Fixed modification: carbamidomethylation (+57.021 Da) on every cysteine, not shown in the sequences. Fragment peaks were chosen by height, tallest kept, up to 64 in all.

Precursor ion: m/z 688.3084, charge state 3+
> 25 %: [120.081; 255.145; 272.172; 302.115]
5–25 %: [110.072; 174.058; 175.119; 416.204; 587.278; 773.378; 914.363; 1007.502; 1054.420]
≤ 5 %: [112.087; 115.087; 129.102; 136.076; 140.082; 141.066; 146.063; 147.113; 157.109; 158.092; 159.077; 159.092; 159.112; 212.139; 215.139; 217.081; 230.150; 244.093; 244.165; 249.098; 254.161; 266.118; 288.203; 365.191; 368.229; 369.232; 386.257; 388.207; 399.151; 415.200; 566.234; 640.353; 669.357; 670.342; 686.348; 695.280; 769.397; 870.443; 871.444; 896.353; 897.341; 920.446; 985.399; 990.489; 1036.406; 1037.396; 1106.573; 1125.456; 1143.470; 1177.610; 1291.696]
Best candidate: QHVW[+31.9898]ESDASAFSVAEDPR (prob. 90%)
Modifications: dioxidation on W4 | Mass error: +0.3 ppm | Bonds covered: 9 of 17 | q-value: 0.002 | Order not fixed by the main ion series: Q1-V3, W4-D7, S9-A10, A14-D16
Assigned peaks: [(110.072, "Imm-H"), (112.087, "Imm-R-NH3"), (120.081, "Imm-F"), (141.066, "AS-H2O internal"), (157.109, "y1-H2O"), (158.092, "y1-NH3"), (159.077, "AS internal"), (159.092, "Imm-W"), (175.119, "y1"), (217.081, "ES internal"), (249.098, "b2-NH3"), (254.161, "y2-H2O"), (255.145, "y2-NH3"), (272.172, "y2"), (365.191, "b3"), (566.234, "b4-NH3"), (587.278, "y5"), (686.348, "y6"), (695.280, "b5-NH3"), (773.378, "y7"), (896.353, "b7-H2O"), (897.341, "b7-NH3"), (914.363, "b7"), (920.446, "y8"), (985.399, "b8"), (1054.420, "b9-H2O"), (1125.456, "b10-H2O"), (1143.470, "b10")]

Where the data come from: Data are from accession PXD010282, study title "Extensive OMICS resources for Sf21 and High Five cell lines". The study covers Spodoptera frugiperda and Trichoplusia ni. Sample conditions: strain: Sf21; material: cells; extract: tryptic peptides, high pH reversed-phase prefractionated; method: MaxQuant Andromeda peak list, HCD FTMS. Cleaved with trypsin. The peak lists were processed by MaxQuant, which moves fragments of known charge to their 1+ m/z.